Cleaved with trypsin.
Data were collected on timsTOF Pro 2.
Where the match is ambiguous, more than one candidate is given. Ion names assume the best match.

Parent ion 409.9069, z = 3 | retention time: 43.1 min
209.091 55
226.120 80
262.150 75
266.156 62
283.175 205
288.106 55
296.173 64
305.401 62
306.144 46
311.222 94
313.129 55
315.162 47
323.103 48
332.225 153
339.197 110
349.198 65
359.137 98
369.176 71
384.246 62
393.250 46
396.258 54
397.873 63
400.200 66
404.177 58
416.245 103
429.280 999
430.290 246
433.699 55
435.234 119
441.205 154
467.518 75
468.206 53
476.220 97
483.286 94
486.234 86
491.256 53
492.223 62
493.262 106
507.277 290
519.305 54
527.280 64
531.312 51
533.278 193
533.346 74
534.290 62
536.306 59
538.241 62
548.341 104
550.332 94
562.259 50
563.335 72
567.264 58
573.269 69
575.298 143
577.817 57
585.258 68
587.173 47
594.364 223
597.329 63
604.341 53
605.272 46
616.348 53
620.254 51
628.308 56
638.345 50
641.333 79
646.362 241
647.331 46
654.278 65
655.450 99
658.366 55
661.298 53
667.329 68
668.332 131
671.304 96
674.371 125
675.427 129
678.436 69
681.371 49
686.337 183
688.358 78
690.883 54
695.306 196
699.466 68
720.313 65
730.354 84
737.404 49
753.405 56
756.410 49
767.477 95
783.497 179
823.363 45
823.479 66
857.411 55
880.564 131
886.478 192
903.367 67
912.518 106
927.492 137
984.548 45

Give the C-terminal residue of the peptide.
K = lysine.

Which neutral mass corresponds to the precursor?
1226.699 Da, from (m/z − 1.00728) × 3.

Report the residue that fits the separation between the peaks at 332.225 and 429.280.
Peak-to-peak difference 97.055; matches proline (P), residue mass 97.053.

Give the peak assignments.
[(332.225, "y3"), (429.280, "y4"), (573.269, "b5"), (655.450, "y6"), (668.332, "b6-H2O"), (783.497, "y7"), (880.564, "y8")]

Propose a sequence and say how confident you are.
* SLM(ox)PQIIPGKK (prob. 0.98)